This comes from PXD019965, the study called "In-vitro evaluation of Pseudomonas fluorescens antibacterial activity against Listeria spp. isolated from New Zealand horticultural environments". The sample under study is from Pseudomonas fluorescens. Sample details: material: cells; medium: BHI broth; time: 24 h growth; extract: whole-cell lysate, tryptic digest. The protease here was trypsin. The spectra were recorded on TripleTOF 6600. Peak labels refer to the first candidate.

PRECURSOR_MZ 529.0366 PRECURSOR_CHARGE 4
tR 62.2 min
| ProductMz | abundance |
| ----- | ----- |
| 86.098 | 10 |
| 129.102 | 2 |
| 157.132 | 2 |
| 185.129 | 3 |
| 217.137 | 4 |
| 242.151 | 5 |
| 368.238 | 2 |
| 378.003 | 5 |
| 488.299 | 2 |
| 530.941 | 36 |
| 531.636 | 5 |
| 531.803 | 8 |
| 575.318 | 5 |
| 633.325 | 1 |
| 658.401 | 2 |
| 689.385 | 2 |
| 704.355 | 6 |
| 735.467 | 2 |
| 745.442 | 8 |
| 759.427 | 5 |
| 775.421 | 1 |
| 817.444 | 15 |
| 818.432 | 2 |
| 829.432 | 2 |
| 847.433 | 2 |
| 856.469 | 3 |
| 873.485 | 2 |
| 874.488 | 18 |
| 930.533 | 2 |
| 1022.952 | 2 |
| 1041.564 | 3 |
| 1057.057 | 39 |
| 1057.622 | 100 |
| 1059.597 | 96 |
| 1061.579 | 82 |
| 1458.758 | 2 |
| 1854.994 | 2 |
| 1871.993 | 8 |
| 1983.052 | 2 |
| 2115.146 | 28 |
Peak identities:
735.467,y6
368.238,y6++
1458.758,y12
1871.993,y16
242.151,b2 +LQ
86.098,imm(L/I)
Possible peptides:
- LQEVGKTC(+57.02)VFSEPPLRPR (weak, 60%)
- none of these (weak, 40%)
Neutral mass: 2112.117 Da